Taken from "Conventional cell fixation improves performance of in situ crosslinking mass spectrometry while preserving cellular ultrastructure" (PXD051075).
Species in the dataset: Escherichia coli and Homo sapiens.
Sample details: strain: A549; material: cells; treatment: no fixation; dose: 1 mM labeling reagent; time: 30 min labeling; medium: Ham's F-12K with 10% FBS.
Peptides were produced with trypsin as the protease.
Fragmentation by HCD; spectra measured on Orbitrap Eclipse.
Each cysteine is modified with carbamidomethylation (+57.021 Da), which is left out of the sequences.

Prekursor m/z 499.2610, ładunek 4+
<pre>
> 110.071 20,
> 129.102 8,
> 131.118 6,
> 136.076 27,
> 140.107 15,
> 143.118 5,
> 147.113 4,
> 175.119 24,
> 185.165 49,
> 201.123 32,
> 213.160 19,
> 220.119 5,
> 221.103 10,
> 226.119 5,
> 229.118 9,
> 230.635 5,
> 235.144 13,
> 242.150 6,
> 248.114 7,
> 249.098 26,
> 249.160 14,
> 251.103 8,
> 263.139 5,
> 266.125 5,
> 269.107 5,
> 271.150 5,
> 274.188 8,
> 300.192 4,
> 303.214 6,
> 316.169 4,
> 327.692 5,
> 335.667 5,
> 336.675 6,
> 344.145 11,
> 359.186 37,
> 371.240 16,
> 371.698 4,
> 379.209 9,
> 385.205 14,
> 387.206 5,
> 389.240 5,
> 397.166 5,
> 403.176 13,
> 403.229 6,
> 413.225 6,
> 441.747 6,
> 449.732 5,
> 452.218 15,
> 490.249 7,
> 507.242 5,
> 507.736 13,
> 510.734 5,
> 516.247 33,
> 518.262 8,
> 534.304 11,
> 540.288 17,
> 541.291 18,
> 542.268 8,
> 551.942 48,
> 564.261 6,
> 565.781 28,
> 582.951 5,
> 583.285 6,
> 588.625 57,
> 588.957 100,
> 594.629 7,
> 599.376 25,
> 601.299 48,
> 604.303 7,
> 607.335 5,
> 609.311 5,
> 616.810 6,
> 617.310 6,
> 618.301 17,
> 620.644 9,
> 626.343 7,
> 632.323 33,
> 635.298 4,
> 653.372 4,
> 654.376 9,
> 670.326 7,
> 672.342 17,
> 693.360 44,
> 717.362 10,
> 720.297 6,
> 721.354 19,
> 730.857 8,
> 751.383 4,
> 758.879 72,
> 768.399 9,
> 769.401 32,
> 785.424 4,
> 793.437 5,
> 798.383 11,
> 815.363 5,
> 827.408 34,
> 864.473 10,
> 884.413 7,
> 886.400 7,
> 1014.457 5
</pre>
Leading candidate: VLQHMK(prop)AVQADQERER
Probability correct: 0.90
Chemical formula: C83H140N28O27S | Calculated mass: 1993.0163 Da | Mass error: -0.7 ppm | Share of listed intensity explained: 44% | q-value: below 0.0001 | Precursor neutral mass: 1993.015 Da
Interpreted peaks: H immonium at 110.071, y1 at 175.119, a2 at 185.165, b2 at 213.160, y3 2+ at 230.635, internal LQ at 242.150, internal QH at 266.125, internal HM at 269.107, internal MK(prop) at 316.169, y5 2+ at 359.186, internal LQH at 379.209, internal MK(prop)A at 387.206, internal QHM at 397.166, y7 2+ at 452.218, y8-H2O 2+ at 507.242, y8-NH3 2+ at 507.736, y8 2+ at 516.247, y13 3+ at 551.942, y9 2+ at 565.781, y14 3+ at 594.629, y10 2+ at 601.299, b5 at 609.311, y15 3+ at 632.323, y11 2+ at 693.360, y5 at 717.362, y12 2+ at 758.879, b6 at 793.437, y6-NH3 at 815.363, y13 2+ at 827.408, b7 at 864.473, y7-NH3 at 886.400, y8-NH3 at 1014.457